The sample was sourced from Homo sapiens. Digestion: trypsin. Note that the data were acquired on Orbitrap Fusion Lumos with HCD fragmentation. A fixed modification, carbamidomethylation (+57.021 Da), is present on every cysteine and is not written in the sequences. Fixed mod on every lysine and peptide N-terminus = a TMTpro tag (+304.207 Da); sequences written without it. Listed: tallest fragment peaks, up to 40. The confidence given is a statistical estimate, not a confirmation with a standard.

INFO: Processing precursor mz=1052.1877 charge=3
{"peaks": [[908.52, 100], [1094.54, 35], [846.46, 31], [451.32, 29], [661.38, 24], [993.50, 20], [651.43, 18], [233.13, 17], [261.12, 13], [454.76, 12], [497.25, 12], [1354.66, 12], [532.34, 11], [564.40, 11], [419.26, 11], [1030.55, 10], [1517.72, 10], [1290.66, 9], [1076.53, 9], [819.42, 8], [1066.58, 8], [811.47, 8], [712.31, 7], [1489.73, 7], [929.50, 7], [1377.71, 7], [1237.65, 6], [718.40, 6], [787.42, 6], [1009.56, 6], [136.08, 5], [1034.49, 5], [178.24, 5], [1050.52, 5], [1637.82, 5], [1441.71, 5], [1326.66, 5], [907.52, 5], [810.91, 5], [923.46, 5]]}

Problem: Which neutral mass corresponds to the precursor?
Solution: Applying (m/z − 1.00728) × 3 yields 3153.541 Da.

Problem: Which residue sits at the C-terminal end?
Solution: Lysine, symbol K.

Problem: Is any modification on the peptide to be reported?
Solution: The answer is yes: oxidation on M6 and oxidation on M14.

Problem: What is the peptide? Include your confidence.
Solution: NIEGQM(+15.99)TPYYPVGM(+15.99)GNGTPCSLK (confident)

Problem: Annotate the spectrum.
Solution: y1+ +K 451.32; y2+ +L 564.40; y3+ +S 651.43; y4+ +C 811.47; y5+ +P 908.52; y5++ 454.76; y6+ +T 1009.56; y7+ +G 1066.58; y9+ +GN 1237.65; y11+ +GM(+15.99) 1441.71; y13+ +PV 1637.82; y13++ 819.42; b1+ +N 419.26; b2+ +I 532.34; b3+ +E 661.38; b4+ +G 718.40; b5+ +Q 846.46; b6+ +M(+15.99) 993.50; b7+ +T 1094.54; b9+ +PY 1354.66; b10+ +Y 1517.72; y11-CH4SO+ 1377.71; y13-CH4SO++ 787.42; y13-NH3++ 810.91; b6-CH4SO+ 929.50; b7-CH4SO+ 1030.55; b7-H2O+ 1076.53; b9-CH4SO+ 1290.66; a9+ 1326.66; a10+ 1489.73; internal PY-CO 233.13; internal PY 261.12; Y immonium 136.08

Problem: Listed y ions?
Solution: y1, y2, y3, y4, y5, y6, y7, y9, y11 and y13.

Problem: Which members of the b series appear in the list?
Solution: b1, b2, b3, b4, b5, b6, b7, b9 and b10.

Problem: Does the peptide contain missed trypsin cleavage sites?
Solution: It has none.

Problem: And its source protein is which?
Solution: Endoplasmic reticulum lectin 1 (ERLEC1, Q96DZ1), residues 180 to 202.